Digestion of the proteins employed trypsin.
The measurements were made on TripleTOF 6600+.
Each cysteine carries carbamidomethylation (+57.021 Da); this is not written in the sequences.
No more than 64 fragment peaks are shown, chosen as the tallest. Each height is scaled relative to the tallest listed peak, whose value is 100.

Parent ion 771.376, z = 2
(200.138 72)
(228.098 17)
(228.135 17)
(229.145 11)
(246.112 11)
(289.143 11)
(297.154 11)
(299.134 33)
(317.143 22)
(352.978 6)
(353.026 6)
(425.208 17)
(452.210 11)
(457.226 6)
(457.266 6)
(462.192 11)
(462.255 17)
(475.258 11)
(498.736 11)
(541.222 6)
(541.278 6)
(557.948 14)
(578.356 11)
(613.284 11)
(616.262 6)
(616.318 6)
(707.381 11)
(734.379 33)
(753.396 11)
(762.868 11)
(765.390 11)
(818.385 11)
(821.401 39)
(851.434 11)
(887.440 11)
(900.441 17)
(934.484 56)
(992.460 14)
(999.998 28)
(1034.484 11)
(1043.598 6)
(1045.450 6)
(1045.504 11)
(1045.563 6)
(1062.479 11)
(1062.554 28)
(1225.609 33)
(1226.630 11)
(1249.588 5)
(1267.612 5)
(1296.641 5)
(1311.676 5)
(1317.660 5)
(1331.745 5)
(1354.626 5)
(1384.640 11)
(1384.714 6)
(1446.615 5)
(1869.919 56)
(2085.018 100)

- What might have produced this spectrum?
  {"ASSAYQLSGQSLDSK": "very high, 99%"}

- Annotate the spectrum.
  y(9) = 934.484 | y(8) = 821.401 | b(4)-H2O = 299.134 | y(7) = 734.379 | y(11) = 1225.609 | y(10) = 1062.554 | b(4) = 317.143 | b(3)-H2O = 228.098 | y(4) = 462.255 | b(3) = 246.112 | b(5)-H2O = 462.192 | precursor-NH3(2+) = 762.868 | y(10)-NH3 = 1045.504 | b(11)-H2O = 1062.479 | y(12) = 1296.641